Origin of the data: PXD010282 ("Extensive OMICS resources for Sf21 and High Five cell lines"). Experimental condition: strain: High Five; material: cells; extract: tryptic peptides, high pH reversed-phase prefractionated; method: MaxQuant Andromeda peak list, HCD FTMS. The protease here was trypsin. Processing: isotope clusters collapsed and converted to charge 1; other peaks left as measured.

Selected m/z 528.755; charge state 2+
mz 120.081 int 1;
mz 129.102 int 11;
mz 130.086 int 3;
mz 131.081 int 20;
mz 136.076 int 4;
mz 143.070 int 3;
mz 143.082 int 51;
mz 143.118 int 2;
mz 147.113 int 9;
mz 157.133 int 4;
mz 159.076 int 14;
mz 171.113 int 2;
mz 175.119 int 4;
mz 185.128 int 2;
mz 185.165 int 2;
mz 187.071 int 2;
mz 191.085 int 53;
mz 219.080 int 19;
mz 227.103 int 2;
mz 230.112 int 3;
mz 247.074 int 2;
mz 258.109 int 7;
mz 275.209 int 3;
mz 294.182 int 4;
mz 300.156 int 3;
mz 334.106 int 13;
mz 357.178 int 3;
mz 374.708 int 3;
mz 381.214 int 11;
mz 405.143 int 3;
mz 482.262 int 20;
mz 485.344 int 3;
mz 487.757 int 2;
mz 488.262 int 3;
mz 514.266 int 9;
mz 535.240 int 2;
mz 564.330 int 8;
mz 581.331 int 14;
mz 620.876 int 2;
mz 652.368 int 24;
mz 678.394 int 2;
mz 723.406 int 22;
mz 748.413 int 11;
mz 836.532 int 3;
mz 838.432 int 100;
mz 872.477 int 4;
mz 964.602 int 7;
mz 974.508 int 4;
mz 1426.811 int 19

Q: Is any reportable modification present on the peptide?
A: The answer is no.

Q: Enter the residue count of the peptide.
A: Number of residues: 10.

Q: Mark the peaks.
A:
- 838.432: y8
- 191.085: a2
- 143.082: internal AA
- 652.368: y6
- 723.406: y7
- 482.262: y4
- 219.080: b2
- 159.076: internal DA-CO
- 581.331: y5
- 334.106: b3
- 381.214: y3
- 129.102: y1-H2O
- 147.113: y1
- 258.109: internal DAA
- 294.182: y2
- 357.178: internal DAAV
- 130.086: y1-NH3
- 405.143: b4
- 171.113: internal AV
- 143.118: internal AV-CO
- 187.071: internal DA
- 247.074: internal MD
- 120.081: imm(F)

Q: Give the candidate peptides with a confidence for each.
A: SMDAAVTSFK
Chance of being right: 99%